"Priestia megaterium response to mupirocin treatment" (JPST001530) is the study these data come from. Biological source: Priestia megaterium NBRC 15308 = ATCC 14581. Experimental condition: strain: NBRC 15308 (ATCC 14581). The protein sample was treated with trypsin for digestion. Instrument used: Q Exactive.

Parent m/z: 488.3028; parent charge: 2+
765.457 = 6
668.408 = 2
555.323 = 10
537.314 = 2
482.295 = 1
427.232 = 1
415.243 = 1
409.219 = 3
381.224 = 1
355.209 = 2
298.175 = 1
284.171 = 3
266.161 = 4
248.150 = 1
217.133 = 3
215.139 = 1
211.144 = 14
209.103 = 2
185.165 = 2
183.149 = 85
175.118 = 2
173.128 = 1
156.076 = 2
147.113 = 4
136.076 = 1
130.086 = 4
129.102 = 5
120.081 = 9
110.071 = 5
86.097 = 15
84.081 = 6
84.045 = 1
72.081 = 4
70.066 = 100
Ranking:
- IPKSLVYR	0.60
Assigned peaks: 70.066 [imm. P] | 183.149 [a_2+] | 86.097 [imm. L/I] | 211.144 [b_2+] | 84.081 [imm. K-NH3] | 765.457 [y_6+] | 72.081 [imm. V] | 175.118 [y_1+] | 136.076 [imm. Y]